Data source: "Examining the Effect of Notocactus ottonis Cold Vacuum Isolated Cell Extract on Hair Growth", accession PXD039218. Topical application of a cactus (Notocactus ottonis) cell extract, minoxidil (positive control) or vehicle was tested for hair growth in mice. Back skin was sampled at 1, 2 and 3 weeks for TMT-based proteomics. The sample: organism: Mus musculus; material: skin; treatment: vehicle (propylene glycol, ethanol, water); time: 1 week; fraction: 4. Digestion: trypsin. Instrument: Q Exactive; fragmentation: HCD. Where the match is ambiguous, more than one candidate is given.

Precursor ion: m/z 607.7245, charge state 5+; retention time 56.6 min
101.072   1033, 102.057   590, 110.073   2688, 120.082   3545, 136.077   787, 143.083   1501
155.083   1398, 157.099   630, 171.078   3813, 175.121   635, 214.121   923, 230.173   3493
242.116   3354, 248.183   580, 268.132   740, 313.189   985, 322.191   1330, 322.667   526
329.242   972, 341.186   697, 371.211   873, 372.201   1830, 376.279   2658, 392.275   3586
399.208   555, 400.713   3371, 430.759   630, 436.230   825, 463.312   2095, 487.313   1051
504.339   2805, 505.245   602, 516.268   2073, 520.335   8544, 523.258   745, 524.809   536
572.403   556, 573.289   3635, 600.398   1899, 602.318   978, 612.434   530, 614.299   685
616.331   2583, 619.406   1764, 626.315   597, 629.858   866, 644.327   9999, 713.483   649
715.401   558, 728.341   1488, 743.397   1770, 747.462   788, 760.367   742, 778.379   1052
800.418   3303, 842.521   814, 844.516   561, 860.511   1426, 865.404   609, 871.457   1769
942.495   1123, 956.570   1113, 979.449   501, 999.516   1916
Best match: unknown
Precursor neutral mass: 3033.586 Da